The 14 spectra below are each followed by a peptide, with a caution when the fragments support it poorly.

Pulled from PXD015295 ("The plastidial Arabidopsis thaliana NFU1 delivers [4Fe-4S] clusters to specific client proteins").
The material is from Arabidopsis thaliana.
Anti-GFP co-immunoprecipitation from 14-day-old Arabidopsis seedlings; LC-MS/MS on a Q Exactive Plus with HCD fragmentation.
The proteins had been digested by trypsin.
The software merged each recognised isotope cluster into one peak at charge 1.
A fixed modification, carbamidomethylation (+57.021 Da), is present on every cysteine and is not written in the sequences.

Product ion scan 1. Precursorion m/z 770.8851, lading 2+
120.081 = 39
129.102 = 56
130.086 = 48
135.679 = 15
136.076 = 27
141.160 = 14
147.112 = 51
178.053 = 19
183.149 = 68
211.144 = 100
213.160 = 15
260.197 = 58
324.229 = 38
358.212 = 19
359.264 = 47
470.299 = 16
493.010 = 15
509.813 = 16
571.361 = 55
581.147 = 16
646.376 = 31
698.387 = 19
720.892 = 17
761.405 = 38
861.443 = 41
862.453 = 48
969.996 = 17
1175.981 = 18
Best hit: unidentified

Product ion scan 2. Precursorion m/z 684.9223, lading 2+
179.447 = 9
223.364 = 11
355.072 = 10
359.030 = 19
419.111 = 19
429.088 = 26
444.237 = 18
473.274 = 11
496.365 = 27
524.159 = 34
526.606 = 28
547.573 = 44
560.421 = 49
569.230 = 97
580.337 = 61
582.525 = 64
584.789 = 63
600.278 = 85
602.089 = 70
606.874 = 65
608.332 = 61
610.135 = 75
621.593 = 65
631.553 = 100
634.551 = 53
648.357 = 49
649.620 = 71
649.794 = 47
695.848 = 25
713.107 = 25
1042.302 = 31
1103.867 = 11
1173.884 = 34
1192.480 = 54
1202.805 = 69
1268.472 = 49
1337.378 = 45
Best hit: unknown

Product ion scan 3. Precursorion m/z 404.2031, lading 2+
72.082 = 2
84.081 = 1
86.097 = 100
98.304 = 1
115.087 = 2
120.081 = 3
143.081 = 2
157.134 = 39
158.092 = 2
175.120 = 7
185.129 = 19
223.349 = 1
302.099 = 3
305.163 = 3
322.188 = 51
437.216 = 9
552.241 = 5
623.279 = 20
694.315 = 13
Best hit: LAADDFR
Certainty: very likely, 95%
Other contenders: none in contention
Formula: C35H54N10O12
Labelled peaks: 86.097 -> immonium L/I | 115.087 -> internal AA-CO | 120.081 -> immonium F | 143.081 -> internal AA | 157.134 -> a2 | 158.092 -> y1-NH3 | 175.120 -> y1 | 185.129 -> b2 | 302.099 -> internal ADD | 305.163 -> y2-NH3 | 322.188 -> y2 | 437.216 -> y3 | 552.241 -> y4 | 623.279 -> y5 | 694.315 -> y6

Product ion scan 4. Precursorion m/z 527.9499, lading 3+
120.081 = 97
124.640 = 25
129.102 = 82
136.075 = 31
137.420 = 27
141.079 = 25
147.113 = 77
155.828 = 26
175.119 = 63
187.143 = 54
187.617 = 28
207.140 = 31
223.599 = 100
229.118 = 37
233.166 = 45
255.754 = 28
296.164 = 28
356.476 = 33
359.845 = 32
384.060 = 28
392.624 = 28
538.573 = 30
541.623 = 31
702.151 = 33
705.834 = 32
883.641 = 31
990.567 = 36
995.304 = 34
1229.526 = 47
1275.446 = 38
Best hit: not identified

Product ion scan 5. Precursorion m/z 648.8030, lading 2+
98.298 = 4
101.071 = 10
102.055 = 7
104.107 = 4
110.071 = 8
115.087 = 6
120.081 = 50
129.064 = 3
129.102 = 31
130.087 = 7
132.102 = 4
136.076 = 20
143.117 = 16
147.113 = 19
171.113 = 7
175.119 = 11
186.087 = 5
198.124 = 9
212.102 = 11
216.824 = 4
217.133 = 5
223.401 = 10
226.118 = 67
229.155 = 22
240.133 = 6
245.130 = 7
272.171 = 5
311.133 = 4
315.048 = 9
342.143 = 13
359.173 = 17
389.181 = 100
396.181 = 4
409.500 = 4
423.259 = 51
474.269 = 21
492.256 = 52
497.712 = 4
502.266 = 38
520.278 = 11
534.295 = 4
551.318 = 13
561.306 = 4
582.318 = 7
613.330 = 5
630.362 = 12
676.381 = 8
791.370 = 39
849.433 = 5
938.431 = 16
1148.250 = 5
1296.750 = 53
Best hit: NPFFPSDPYGR
Certainty: likely, 65%
Other contenders: none in contention
Labelled peaks: 120.081 -> immonium F | 136.076 -> immonium Y | 175.119 -> y1 | 212.102 -> b2 | 342.143 -> b3-NH3 | 359.173 -> b3 | 396.181 -> y7++ | 492.256 -> y4 | 791.370 -> y7 | 938.431 -> y8

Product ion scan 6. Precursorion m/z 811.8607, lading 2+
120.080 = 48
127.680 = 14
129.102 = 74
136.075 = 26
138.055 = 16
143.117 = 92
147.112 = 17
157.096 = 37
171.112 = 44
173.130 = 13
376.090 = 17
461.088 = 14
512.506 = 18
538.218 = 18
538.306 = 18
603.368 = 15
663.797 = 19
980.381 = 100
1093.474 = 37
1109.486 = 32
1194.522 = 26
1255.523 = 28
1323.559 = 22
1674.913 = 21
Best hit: unassigned

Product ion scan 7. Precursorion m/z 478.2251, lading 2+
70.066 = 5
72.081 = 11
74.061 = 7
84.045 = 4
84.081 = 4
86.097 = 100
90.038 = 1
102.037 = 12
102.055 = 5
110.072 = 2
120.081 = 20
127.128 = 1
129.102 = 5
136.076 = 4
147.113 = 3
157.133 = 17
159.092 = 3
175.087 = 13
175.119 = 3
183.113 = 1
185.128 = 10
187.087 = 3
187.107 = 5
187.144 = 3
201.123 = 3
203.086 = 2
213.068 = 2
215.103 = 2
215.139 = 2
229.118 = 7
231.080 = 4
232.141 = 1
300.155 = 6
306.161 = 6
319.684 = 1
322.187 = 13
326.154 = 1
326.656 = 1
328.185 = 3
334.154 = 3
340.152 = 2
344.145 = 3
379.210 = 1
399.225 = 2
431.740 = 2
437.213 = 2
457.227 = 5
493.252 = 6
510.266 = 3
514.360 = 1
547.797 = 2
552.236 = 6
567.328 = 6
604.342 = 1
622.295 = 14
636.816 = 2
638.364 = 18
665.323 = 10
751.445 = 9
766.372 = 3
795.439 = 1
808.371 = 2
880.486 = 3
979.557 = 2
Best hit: FWENFGR
Certainty: very likely, 90%
Other contenders: none in contention
Formula: C46H58N12O11
Labelled peaks: 84.045 -> immonium E-H2O | 102.055 -> immonium E | 120.081 -> immonium F | 159.092 -> immonium W | 175.119 -> y1 | 232.141 -> y2 | 306.161 -> a2 | 334.154 -> b2 | 379.210 -> y3 | 493.252 -> y4 | 622.295 -> y5 | 808.371 -> y6

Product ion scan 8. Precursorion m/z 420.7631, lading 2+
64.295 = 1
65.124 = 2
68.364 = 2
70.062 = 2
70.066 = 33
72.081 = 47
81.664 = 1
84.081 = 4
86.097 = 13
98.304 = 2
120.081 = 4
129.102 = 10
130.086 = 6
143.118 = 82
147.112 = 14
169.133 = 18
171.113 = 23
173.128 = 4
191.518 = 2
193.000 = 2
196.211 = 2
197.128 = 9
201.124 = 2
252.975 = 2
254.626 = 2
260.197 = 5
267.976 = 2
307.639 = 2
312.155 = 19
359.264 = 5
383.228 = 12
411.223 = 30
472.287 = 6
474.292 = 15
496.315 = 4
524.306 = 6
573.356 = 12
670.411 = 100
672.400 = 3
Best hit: AVPVDVIK
Certainty: very likely, 95%
Other contenders: none in contention
Formula: C39H69N9O11
Labelled peaks: 70.066 -> immonium P | 72.081 -> immonium V | 84.081 -> immonium K-NH3 | 86.097 -> immonium L/I | 129.102 -> y1-H2O | 130.086 -> y1-NH3 | 143.118 -> a2 | 147.112 -> y1 | 169.133 -> internal VP-CO | 171.113 -> b2 | 197.128 -> internal VP | 260.197 -> y2 | 312.155 -> internal PVD | 359.264 -> y3 | 411.223 -> internal VPVD | 474.292 -> y4 | 524.306 -> internal PVDVI | 573.356 -> y5 | 670.411 -> y6

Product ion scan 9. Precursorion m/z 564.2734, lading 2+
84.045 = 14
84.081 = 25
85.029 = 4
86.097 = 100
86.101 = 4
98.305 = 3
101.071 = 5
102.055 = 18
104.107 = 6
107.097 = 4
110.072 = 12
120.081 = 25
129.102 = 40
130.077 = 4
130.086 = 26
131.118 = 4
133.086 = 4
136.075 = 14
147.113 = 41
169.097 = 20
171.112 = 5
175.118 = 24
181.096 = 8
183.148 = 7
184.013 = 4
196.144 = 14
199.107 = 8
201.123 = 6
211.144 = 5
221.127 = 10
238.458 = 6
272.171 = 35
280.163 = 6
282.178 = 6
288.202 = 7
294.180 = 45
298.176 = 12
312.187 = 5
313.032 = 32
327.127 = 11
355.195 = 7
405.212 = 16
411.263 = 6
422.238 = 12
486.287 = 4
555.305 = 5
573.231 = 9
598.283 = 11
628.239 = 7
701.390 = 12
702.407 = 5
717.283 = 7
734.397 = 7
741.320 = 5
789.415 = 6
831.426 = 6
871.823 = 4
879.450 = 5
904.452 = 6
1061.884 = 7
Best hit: no confident match

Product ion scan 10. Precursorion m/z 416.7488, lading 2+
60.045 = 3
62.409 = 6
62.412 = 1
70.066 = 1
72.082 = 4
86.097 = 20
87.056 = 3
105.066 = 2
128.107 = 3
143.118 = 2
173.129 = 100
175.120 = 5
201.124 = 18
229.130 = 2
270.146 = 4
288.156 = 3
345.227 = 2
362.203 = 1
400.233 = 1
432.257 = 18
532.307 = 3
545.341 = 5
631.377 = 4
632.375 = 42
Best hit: SISISVAR
Certainty: very likely, 85%
Other contenders: none in contention
Formula: C35H65N11O12
Labelled peaks: 60.045 -> a1 | 72.082 -> immonium V | 86.097 -> immonium L/I | 173.129 -> a2 | 175.120 -> y1 | 201.124 -> b2 | 229.130 -> y2-NH3 | 270.146 -> b3-H2O | 288.156 -> b3 | 345.227 -> y3 | 432.257 -> y4 | 545.341 -> y5 | 632.375 -> y6

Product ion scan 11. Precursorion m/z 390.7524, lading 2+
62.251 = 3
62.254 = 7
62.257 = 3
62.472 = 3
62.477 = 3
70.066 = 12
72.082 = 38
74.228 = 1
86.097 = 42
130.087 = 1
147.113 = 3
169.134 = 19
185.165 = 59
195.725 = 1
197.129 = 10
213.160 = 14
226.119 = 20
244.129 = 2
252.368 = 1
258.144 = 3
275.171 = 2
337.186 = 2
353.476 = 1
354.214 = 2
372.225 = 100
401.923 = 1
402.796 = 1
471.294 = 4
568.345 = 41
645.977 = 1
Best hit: VLPVPQK
Certainty: very likely, 85%
Other contenders: none in contention
Formula: C37H65N9O9
Labelled peaks: 70.066 -> immonium P | 72.082 -> immonium V | 86.097 -> immonium L/I | 130.087 -> y1-NH3 | 147.113 -> y1 | 169.134 -> internal PV-CO | 185.165 -> a2 | 197.129 -> internal PV | 213.160 -> b2 | 226.119 -> internal PQ | 258.144 -> y2-NH3 | 275.171 -> y2 | 354.214 -> y3-H2O | 372.225 -> y3 | 471.294 -> y4 | 568.345 -> y5

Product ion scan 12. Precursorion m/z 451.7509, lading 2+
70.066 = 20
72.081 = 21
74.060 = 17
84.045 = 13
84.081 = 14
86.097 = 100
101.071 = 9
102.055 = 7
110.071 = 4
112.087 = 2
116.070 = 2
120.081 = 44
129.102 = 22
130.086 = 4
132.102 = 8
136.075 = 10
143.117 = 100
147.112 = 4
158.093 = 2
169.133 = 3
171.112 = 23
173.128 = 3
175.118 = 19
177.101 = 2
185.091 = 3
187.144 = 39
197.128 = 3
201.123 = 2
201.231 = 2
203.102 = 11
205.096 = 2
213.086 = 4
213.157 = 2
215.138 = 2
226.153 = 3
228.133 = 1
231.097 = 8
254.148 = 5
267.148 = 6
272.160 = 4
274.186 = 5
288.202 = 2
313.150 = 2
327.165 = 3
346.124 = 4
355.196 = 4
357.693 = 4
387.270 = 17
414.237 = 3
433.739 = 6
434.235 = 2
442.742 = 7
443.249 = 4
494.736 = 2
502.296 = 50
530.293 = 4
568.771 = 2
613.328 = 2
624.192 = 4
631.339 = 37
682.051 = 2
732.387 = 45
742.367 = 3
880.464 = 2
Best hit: GLTEDLVR
Certainty: very likely, 95%
Other contenders: none in contention
Formula: C38H67N11O14
Labelled peaks: 72.081 -> immonium V | 74.060 -> immonium T | 84.045 -> immonium E-H2O | 86.097 -> immonium L/I | 102.055 -> immonium E | 112.087 -> immonium R-NH3 | 143.117 -> a2 | 158.093 -> y1-NH3 | 171.112 -> b2 | 175.118 -> y1 | 187.144 -> internal LT-CO | 197.128 -> internal LT-H2O | 203.102 -> internal TE-CO | 213.086 -> internal TE-H2O | 213.157 -> internal LV | 215.138 -> internal LT | 231.097 -> internal TE | 254.148 -> b3-H2O | 272.160 -> b3 | 274.186 -> y2 | 346.124 -> internal TED | 357.693 -> y6-H2O++ | 387.270 -> y3 | 414.237 -> y7-H2O++ | 442.742 -> parent-H2O++ | 502.296 -> y4 | 613.328 -> y5-H2O | 631.339 -> y5 | 732.387 -> y6

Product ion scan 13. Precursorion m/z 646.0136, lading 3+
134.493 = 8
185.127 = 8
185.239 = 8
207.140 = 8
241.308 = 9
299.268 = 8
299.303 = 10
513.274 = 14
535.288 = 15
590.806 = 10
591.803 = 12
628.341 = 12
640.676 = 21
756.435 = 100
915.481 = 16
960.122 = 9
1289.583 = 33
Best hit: AVRFQGQQHQPEQVRK
Certainty: toss-up, 60%
Other contenders: none in contention
Labelled peaks: 590.806 -> b10++ | 756.435 -> y6 | 915.481 -> b8

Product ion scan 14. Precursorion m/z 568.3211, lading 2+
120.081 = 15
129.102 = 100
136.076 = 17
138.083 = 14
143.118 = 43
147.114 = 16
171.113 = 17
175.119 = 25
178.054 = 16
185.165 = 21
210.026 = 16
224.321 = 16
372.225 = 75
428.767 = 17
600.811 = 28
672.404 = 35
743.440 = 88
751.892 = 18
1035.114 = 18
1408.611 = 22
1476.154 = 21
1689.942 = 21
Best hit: unassigned